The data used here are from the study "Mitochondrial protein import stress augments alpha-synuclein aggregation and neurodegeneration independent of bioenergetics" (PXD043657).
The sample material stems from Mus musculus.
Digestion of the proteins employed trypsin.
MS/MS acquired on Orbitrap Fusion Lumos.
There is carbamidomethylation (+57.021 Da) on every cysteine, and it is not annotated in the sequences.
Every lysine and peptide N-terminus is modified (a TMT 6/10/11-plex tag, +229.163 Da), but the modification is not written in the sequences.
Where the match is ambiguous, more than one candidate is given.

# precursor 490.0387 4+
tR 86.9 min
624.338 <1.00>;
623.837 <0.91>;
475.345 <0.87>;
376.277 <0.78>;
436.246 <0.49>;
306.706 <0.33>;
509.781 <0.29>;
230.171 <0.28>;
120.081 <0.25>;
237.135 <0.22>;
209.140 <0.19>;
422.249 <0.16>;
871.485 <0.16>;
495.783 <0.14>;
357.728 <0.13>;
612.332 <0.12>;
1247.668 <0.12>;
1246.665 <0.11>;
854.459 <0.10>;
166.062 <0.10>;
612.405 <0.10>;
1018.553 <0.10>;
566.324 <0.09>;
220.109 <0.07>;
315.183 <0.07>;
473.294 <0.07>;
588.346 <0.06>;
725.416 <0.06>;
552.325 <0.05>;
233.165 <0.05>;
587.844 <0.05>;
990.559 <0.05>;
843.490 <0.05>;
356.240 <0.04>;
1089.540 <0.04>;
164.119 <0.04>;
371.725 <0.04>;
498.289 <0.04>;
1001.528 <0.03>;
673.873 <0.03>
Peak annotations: 120.08 [imm(F)], 209.14 [VH-CO internal], 230.17 [intact tag], 237.14 [VH internal], 306.71 [y3++], 315.18 [b3++], 356.24 [y4++], 371.73 [b4++], 376.28 [y1+], 436.25 [b5++], 475.35 [y2+], 498.29 [b2-NH3+], 509.78 [b6++], 566.32 [b7++], 612.33 [b3-NH3+], 612.41 [y3+], 623.84 [b8++], 624.34 [b8++ M+1], 725.42 [b4-NH3+], 843.49 [a5+], 854.46 [b5-NH3+], 871.49 [b5+], 990.56 [a6+], 1001.53 [b6-NH3+], 1018.55 [b6+], 1246.67 [b8+], 1247.67 [b8+ M+1]
Leading candidate: RENLEFIDVHVK
Est. probability: 0.99
Formula: C83[13C]8H147N21[15N]2O24
Precursor error: +3.0 ppm
Matched intensity: 87%
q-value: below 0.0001